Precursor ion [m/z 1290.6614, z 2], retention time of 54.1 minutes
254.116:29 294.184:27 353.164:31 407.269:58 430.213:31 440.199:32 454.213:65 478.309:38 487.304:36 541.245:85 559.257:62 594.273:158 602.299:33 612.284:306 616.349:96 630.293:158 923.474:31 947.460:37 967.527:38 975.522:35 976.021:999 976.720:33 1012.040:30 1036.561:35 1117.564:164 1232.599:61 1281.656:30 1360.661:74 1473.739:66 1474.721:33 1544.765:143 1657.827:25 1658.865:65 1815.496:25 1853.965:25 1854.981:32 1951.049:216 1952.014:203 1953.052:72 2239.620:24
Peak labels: b3-H2O at 254.116, int. PPV at 294.184, int. PPVI at 407.269, b4-H2O at 440.199, int. PPVIA at 478.309, y4 at 487.304, b5-H2O at 541.245, b5 at 559.257, a6 at 602.299, b6-H2O at 612.284, y5 at 616.349, b6 at 630.293, b9 at 923.474, y8 at 947.460, y18-NH3^2 at 967.527, y18^2 at 976.021, b10 at 1036.561, y10 at 1117.564, y11 at 1232.599, precursor-H2O^2 at 1281.656, y12 at 1360.661, y13 at 1473.739, y14 at 1544.765, y15 at 1657.827, y17 at 1853.965, y17 13C at 1854.981, y18 at 1951.049
Top hit: SPSWTAPPVIALQN(deam)GLSEDEALQR, probability 99%
Modified residues: deamidation on N14
Molecular formula: C113H178N30O39
Theoretical neutral mass: 2579.2867 Da
Matched intensity: 78%
Bonds covered: 12 of 23
Protein match: AN1-type zinc finger protein 2B (ZFAND2B, Q8WV99)
Residues: 181-204
Species: Homo sapiens
Observed mass: 2579.308 Da
Residues whose order the peaks leave open: S1-T5, P8-V9, G15-L16, S17-D19, A21-R24

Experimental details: Source organism: Homo sapiens. Protease: trypsin. Which fragmentation method? HCD.